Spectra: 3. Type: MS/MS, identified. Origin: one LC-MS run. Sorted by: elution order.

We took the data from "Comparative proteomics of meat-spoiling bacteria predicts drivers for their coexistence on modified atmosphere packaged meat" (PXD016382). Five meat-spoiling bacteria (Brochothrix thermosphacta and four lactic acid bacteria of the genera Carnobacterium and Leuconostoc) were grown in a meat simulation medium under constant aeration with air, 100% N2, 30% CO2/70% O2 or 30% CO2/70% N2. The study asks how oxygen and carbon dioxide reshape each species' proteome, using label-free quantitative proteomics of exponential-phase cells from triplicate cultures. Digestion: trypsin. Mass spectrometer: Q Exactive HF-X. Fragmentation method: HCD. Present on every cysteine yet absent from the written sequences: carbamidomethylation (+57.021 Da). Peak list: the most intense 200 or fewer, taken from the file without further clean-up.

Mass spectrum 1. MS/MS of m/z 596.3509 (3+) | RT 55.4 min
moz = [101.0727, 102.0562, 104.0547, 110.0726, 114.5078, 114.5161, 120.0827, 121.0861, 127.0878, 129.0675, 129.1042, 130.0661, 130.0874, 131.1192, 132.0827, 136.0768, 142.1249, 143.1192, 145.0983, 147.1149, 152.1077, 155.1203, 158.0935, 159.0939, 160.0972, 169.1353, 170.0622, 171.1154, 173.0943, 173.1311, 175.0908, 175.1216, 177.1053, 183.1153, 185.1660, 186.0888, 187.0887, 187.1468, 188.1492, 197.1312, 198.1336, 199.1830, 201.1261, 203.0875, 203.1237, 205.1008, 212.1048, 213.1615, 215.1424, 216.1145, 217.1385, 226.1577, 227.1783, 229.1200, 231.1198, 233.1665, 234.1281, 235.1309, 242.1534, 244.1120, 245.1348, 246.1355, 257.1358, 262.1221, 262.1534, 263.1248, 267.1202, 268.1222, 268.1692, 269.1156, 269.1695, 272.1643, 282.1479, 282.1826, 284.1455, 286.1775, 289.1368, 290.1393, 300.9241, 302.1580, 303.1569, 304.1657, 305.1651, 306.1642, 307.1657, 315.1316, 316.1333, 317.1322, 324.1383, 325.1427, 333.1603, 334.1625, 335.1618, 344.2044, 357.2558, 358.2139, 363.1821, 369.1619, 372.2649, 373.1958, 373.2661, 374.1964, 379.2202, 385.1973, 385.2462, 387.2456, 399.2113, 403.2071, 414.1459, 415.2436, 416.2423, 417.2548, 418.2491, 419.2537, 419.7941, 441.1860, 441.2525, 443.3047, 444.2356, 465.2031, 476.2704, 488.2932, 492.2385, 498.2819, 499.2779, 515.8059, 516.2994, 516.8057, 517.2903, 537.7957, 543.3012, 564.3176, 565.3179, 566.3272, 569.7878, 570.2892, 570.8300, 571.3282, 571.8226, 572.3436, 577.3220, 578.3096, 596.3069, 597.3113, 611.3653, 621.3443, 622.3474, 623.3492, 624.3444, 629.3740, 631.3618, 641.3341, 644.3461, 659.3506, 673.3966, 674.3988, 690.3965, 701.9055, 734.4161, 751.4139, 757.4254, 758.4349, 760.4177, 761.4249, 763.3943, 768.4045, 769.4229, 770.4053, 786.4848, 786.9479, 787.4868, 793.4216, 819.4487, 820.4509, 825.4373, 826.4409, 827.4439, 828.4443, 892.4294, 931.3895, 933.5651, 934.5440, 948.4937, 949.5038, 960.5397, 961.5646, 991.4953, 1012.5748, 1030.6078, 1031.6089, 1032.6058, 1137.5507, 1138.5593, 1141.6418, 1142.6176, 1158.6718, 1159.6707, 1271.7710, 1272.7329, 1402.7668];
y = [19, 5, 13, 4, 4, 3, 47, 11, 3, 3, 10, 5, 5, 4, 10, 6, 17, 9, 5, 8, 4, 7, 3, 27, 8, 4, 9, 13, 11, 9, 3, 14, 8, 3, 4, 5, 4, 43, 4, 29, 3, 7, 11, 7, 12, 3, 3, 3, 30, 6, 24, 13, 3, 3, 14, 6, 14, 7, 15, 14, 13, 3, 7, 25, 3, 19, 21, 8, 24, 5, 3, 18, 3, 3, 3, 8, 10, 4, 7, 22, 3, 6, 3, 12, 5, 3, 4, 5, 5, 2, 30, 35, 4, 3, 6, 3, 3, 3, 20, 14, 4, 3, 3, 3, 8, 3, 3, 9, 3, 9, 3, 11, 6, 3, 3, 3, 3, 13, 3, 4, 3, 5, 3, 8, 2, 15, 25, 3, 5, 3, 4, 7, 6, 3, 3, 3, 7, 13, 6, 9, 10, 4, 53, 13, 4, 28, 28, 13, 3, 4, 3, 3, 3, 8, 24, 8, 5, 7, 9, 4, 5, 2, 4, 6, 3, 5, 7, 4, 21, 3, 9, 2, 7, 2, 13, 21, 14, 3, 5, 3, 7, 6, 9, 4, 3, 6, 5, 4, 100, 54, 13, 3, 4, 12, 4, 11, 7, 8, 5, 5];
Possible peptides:
1. ITAVMLQPFLTEAPKK (almost certain)
Explained peaks: 147.1149 -> y1+; 372.2649 -> y3+; 443.3047 -> y4+; 572.3436 -> y5+; 673.3966 -> y6+; 786.4848 -> y7+; 933.5651 -> y8+; 1030.6078 -> y9+; 515.8059 -> y9++; 1158.6718 -> y10+; 1271.7710 -> y11+; 1402.7668 -> y12+; 701.9055 -> y12++; 786.9479 -> y14++; 215.1424 -> b2+; 286.1775 -> b3+; 385.2462 -> b4+; 516.2994 -> b5+; 629.3740 -> b6+; 757.4254 -> b7+; 129.1042 -> y1-H2O+; 130.0874 -> y1-NH3+; 1141.6418 -> y10-NH3+; 570.8300 -> y10-H2O++; 571.3282 -> y10-NH3++; 197.1312 -> b2-H2O+; 268.1692 -> b3-H2O+; 498.2819 -> b5-H2O+; 611.3653 -> b6-H2O+; 187.1468 -> a2+; 357.2558 -> a4+; 488.2932 -> a5+; 272.1643 -> int. TAV; 302.1580 -> int. AVM; 344.2044 -> int. VML; 373.1958 -> int. MLQ; 403.2071 -> int. TAVM; 415.2436 -> int. AVML; 659.3506 -> int. PFLTEA; 101.0727 -> Imm-Q; 102.0562 -> Imm-E; 104.0547 -> Imm-M; 120.0827 -> Imm-F; 121.0861 -> Imm-F isotope; 188.1492 -> a2+ isotope; 198.1336 -> b2-H2O+ isotope; 269.1695 -> b3-H2O+ isotope; 373.2661 -> y3+ isotope; 374.1964 -> int. MLQ isotope; 674.3988 -> y6+ isotope; 758.4349 -> b7+ isotope; 787.4868 -> y7+ isotope; 1031.6089 -> y9+ isotope; 1032.6058 -> y9+ 2nd isotope; 1159.6707 -> y10+ isotope

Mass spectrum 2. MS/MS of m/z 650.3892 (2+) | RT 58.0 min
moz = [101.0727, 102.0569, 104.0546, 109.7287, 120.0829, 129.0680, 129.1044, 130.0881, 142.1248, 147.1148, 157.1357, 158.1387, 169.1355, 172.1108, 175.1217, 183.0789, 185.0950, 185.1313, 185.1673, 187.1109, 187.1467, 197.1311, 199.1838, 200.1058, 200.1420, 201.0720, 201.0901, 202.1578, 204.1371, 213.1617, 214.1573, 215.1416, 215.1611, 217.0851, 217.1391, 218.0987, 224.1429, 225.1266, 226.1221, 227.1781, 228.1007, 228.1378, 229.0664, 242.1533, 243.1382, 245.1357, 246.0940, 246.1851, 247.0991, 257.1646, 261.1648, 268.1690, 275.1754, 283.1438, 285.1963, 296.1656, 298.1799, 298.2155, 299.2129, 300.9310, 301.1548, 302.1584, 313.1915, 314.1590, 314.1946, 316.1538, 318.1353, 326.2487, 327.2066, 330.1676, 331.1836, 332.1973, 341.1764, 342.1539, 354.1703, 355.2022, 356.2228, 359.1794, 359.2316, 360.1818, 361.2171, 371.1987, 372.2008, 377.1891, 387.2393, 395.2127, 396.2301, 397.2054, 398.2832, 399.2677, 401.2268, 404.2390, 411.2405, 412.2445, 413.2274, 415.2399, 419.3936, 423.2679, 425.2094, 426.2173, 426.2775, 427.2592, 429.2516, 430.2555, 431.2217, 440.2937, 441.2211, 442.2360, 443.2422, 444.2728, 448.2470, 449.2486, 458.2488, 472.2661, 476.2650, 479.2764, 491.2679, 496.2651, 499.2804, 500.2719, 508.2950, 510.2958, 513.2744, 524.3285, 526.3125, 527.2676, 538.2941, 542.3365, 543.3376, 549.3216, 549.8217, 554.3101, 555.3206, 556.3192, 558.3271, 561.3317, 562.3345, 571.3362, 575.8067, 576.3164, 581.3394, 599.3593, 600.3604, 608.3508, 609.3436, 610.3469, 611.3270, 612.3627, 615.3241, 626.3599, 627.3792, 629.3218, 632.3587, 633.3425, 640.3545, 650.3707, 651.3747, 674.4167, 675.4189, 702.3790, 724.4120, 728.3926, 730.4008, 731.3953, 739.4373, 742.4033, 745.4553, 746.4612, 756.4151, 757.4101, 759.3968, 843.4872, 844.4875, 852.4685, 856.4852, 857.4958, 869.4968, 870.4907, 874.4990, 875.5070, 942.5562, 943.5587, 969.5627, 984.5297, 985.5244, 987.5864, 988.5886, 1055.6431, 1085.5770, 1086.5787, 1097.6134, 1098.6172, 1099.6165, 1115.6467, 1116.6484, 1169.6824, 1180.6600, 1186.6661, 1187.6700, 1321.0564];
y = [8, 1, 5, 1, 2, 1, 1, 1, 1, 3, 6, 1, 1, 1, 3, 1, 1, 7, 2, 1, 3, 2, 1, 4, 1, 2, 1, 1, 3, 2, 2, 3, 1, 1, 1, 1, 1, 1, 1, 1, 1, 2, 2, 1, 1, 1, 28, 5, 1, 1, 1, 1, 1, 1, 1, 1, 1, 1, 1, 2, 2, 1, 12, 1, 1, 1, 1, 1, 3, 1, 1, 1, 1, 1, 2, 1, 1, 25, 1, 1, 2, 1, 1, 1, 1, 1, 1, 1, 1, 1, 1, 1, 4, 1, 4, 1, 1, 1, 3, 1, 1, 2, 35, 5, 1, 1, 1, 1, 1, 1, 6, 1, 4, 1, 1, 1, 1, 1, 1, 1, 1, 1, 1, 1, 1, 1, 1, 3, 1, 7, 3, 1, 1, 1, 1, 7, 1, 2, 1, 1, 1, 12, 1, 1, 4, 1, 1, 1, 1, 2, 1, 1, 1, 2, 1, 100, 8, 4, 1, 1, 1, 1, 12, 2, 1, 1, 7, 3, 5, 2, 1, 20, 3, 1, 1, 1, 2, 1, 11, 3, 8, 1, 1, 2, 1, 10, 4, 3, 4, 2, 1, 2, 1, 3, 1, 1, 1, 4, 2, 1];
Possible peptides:
1. IAQLEAILSDVK (almost certain)
Explained peaks: 147.1148 -> y1+; 246.1851 -> y2+; 361.2171 -> y3+; 448.2470 -> y4+; 561.3317 -> y5+; 674.4167 -> y6+; 745.4553 -> y7+; 874.4990 -> y8+; 987.5864 -> y9+; 1115.6467 -> y10+; 558.3271 -> y10++; 185.1313 -> b2+; 313.1915 -> b3+; 426.2775 -> b4+; 555.3206 -> b5+; 626.3599 -> b6+; 129.1044 -> y1-H2O+; 130.0881 -> y1-NH3+; 431.2217 -> y4-NH3+; 856.4852 -> y8-H2O+; 1098.6172 -> y10-NH3+; 549.3216 -> y10-H2O++; 296.1656 -> b3-NH3+; 538.2941 -> b5-NH3+; 608.3508 -> b6-H2O+; 157.1357 -> a2+; 285.1963 -> a3+; 398.2832 -> a4+; 298.2155 -> int. AIL; 316.1538 -> int. LSD; 371.1987 -> int. QLE; 427.2592 -> int. LEAI; 442.2360 -> int. AQLE; 101.0727 -> Imm-Q; 102.0569 -> Imm-E; 158.1387 -> a2+ isotope; 314.1946 -> b3+ isotope; 372.2008 -> int. QLE isotope; 443.2422 -> int. AQLE isotope; 449.2486 -> y4+ isotope; 549.8217 -> y10-H2O++ isotope; 556.3192 -> b5+ isotope; 562.3345 -> y5+ isotope; 675.4189 -> y6+ isotope; 746.4612 -> y7+ isotope; 857.4958 -> y8-H2O+ isotope; 875.5070 -> y8+ isotope; 988.5886 -> y9+ isotope; 1099.6165 -> y10-NH3+ isotope; 1116.6484 -> y10+ isotope

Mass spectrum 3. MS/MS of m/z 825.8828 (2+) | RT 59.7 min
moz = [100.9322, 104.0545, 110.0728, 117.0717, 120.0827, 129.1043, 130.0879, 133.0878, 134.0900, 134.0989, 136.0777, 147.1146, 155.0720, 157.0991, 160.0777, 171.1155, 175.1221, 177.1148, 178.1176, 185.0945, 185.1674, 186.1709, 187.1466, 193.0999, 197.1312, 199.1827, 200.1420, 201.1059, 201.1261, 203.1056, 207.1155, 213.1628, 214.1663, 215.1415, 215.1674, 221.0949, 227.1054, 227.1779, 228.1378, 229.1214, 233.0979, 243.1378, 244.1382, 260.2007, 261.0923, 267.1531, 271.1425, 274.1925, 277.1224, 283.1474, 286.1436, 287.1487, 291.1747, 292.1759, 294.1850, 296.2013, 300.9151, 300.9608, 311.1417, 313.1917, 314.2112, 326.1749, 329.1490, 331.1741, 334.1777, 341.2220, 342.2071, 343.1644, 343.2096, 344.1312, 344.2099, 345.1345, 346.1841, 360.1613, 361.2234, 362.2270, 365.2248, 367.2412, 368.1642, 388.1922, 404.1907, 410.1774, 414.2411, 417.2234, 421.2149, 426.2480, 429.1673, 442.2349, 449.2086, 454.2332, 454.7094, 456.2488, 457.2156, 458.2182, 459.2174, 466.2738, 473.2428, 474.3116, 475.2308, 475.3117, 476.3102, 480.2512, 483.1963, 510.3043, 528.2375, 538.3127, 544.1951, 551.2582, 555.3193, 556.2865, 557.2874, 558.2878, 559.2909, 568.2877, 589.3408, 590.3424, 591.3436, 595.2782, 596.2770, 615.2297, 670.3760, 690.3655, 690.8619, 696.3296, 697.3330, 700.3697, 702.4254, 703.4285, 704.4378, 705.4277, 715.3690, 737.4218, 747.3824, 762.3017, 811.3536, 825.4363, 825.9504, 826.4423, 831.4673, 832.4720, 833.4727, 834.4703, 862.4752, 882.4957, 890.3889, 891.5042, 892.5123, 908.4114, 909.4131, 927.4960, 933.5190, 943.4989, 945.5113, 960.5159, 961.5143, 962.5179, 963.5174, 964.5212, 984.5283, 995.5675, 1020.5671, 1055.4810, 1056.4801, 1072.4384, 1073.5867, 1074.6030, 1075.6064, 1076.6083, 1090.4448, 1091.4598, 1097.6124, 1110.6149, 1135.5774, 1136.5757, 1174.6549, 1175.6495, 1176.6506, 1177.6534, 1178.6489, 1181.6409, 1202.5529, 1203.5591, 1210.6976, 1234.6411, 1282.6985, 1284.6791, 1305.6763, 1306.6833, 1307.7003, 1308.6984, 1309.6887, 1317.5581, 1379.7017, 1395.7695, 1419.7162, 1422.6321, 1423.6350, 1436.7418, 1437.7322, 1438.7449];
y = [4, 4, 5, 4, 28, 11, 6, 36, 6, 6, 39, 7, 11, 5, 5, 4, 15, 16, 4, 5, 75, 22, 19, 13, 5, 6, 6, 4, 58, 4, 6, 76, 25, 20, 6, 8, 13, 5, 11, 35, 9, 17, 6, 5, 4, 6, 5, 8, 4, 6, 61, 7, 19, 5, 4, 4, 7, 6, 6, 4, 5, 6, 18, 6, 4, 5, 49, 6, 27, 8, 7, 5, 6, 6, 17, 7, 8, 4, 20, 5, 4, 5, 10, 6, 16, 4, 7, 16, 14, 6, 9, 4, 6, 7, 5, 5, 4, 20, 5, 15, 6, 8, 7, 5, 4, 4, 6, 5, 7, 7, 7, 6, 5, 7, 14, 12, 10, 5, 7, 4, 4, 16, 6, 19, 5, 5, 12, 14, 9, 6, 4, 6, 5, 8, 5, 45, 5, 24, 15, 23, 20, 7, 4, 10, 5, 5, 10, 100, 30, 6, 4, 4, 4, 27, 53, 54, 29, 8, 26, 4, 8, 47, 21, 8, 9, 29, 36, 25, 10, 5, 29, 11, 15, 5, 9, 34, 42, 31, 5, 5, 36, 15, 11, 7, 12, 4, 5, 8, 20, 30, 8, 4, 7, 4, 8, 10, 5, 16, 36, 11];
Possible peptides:
1. DIGYFFPDTDDAFK (almost certain)
Explained peaks: 147.1146 -> y1+; 294.1850 -> y2+; 365.2248 -> y3+; 480.2512 -> y4+; 595.2782 -> y5+; 696.3296 -> y6+; 811.3536 -> y7+; 908.4114 -> y8+; 454.7094 -> y8++; 1055.4810 -> y9+; 1202.5529 -> y10+; 1422.6321 -> y12+; 229.1214 -> b2+; 286.1436 -> b3+; 449.2086 -> b4+; 596.2770 -> b5+; 129.1043 -> y1-H2O+; 130.0879 -> y1-NH3+; 201.1261 -> a2+; 421.2149 -> a4+; 568.2877 -> a5+; 334.1777 -> int. IGY; 360.1613 -> int. FPD; 368.1642 -> int. GYF; 429.1673 -> int. PDTD; 544.1951 -> int. PDTDD; 615.2297 -> int. PDTDDA; 120.0827 -> Imm-F; 136.0777 -> Imm-Y; 287.1487 -> b3+ isotope; 697.3330 -> y6+ isotope; 909.4131 -> y8+ isotope; 1056.4801 -> y9+ isotope; 1203.5591 -> y10+ isotope; 1423.6350 -> y12+ isotope
Probable co-eluting peptide: VDNLIIGGGLAYTFAK, charge 2, m/z 826.47; its peaks: 329.1490 -> b3+; 442.2349 -> b4+; 466.2738 -> y4+; 555.3193 -> b5+; 984.5283 -> y10+; 1097.6124 -> y11+; 1210.6976 -> y12+